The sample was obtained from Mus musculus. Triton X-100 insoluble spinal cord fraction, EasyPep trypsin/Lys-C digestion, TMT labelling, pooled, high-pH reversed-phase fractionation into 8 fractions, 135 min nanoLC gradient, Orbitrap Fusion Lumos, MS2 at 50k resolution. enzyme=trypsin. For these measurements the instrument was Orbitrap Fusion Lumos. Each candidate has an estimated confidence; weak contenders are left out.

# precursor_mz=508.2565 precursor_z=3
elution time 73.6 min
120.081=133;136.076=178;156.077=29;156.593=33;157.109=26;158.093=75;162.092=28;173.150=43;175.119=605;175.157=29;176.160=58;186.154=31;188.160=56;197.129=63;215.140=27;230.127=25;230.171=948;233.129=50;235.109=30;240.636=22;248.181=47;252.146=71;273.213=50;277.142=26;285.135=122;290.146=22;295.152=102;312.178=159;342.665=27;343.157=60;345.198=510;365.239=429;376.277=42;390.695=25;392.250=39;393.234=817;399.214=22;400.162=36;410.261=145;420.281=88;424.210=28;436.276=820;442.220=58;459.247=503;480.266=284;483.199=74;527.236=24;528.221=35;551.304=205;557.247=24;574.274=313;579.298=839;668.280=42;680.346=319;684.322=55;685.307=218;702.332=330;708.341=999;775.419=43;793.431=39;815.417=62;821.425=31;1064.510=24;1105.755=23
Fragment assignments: [(175.119, "y1 +R"), (312.178, "y2 +H"), (156.593, "y2++"), (459.247, "y3 +F"), (230.127, "y3++"), (574.274, "y4 +D"), (702.332, "y5 +Q"), (815.417, "y6 +I"), (345.198, "b1 +(+229.16)-D"), (579.298, "b3 +YA"), (708.341, "b4 +E"), (821.425, "b5 +I"), (1064.510, "b7 +QD"), (157.109, "y1-H2O"), (158.093, "y1-NH3"), (295.152, "y2-NH3"), (442.220, "y3-NH3"), (557.247, "y4-NH3"), (684.322, "y5-H2O"), (685.307, "y5-NH3"), (342.665, "y5-H2O++"), (343.157, "y5-NH3++"), (480.266, "a2"), (551.304, "a3"), (680.346, "a4"), (793.431, "a5"), (235.109, "internal YA"), (285.135, "internal FH"), (400.162, "internal DFH"), (528.221, "internal QDFH"), (120.081, "immonium F"), (136.076, "immonium Y"), (230.171, "whole tag")]
Rank 1: (+229.16)-DYAEIQDFHR
Match confidence: confident, 99%
Modified residues: a TMT 6/10/11-plex tag on the N-terminus
Molecular formula: C65[13C]4H100N17[15N]O21
Calculated mass: 1521.7415 Da
Precursor error: +4.0 ppm
Explained intensity: 69%
From protein: Partitioning defective 3 homolog (Pard3, Q99NH2)
Location: 1075-1084
Order not shown by the fragments: Y2-A3